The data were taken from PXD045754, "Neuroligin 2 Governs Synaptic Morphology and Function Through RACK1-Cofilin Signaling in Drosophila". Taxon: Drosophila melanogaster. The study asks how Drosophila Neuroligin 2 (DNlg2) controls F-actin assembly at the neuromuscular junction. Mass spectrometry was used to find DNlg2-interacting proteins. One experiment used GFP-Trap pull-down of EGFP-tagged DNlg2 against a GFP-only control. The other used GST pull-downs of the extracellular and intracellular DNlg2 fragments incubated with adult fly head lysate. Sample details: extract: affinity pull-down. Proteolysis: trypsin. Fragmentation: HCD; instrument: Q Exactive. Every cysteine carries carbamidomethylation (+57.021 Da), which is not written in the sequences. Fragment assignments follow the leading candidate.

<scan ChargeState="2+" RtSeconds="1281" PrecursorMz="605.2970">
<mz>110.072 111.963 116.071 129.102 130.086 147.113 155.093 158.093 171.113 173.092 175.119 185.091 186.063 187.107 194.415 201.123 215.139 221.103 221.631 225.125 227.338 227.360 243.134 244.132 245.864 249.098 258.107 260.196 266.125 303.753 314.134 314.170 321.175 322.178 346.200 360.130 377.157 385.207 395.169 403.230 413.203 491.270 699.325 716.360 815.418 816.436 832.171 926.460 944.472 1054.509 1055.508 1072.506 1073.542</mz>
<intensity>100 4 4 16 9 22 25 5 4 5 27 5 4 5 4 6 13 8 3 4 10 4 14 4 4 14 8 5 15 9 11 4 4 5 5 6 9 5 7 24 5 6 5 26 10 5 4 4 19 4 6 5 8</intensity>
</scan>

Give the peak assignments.
  110.072 immonium H
  175.119 y(1)
  716.360 y(6)
  403.230 y(3)
  944.472 y(8)
  266.125 b(2)
  249.098 b(2)-NH3
  314.134 internal PTD
  815.418 y(7)
  377.157 b(3)-H2O
  258.107 internal QE
  395.169 b(3)
  1055.508 y(9)-NH3
  699.325 y(6)-NH3
  158.093 y(1)-NH3
  413.203 internal VPTD
  926.460 y(8)-H2O
  1054.509 y(9)-H2O

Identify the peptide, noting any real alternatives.
HQEVPTDVER (confident, 99%)

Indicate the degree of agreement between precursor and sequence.
The theoretical m/z is 605.2966, which gives an error of +0.7 ppm.

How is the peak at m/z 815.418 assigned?
mz=815.418; ion=y(7); description=the last 7 residues (VPTDVER), charge 1+